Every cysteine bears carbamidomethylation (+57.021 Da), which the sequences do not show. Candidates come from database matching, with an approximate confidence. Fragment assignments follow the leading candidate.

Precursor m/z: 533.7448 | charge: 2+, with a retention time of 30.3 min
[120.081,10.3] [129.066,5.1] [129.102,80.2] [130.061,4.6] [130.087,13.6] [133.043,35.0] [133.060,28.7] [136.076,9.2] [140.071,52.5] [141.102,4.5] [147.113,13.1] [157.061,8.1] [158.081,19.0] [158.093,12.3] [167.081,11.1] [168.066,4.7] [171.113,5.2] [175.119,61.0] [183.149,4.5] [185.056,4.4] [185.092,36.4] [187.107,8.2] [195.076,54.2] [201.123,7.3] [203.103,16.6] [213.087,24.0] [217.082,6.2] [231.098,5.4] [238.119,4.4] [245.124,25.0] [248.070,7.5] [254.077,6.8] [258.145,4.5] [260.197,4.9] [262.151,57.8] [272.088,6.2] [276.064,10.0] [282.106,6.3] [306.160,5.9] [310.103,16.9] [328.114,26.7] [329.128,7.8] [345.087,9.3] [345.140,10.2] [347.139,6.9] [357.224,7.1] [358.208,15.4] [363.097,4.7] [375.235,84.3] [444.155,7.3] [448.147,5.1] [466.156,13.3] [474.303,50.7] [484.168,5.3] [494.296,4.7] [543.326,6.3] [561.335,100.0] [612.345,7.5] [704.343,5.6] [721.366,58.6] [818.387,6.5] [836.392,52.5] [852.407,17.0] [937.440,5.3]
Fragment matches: 175.119 = y1 | 262.151 = y2 | 375.235 = y3 | 474.303 = y4 | 561.335 = y5 | 721.366 = y6 | 836.392 = y7 | 937.440 = y8 | 231.098 = b2 | 158.093 = y1-NH3 | 245.124 = y2-NH3 | 357.224 = y3-H2O | 358.208 = y3-NH3 | 543.326 = y5-H2O | 704.343 = y6-NH3 | 818.387 = y7-H2O | 213.087 = b2-H2O | 328.114 = b3-H2O | 203.103 = a2 | 187.107 = internal SV | 201.123 = internal LS | 217.082 = internal TD | 248.070 = internal CS | 276.064 = internal DC | 329.128 = internal CSV-H2O | 345.087 = internal DCS-H2O | 347.139 = internal CSV | 363.097 = internal DCS | 133.043 = imm(C(cam))
Candidate: ETDCSVLSR
Match probability: 0.99
Formula: C41H71N13O18S; Calculated mass: 1065.4761 Da; Explained intensity: 59%; Measured neutral mass: 1065.475 Da; Order not shown by the fragments: none

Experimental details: The digest was prepared with trypsin. The instrument was Q Exactive.